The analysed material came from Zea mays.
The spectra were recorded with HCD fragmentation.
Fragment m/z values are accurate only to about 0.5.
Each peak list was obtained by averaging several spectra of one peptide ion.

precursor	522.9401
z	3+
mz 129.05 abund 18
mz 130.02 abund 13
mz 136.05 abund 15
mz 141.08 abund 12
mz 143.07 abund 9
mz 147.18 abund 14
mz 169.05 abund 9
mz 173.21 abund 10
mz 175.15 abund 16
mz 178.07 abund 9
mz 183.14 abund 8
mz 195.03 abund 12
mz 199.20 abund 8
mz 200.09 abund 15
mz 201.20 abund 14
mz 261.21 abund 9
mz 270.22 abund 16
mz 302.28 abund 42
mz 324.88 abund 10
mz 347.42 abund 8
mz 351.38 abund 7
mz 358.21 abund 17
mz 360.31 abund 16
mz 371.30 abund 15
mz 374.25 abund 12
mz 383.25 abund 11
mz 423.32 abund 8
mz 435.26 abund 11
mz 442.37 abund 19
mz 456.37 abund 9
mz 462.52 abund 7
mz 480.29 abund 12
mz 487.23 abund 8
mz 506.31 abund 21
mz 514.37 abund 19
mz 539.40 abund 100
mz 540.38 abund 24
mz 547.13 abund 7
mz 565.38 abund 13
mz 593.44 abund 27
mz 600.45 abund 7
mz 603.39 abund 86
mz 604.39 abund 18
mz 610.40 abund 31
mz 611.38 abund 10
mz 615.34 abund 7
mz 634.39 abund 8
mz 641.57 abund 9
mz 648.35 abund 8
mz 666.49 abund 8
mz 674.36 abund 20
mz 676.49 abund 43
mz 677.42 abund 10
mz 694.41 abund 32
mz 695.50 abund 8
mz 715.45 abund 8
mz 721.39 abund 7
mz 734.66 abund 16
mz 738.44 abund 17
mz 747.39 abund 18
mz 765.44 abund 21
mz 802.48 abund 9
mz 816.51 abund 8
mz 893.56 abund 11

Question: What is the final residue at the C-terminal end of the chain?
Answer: Arginine, written R.

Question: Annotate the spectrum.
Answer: [(175.15, "y1"), (435.26, "y3"), (506.31, "y4"), (603.39, "y5"), (302.28, "y5++"), (674.36, "y6"), (802.48, "y7"), (423.32, "b4"), (480.29, "b5"), (593.44, "b6"), (694.41, "b7"), (765.44, "b8"), (383.25, "b8++"), (893.56, "b9"), (374.25, "b8-H2O++"), (565.38, "a6"), (604.39, "y5 iso1"), (695.50, "b7 iso1")]

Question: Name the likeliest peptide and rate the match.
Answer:
- GHLDGLTAQAPALM(+15.99)R [near certain]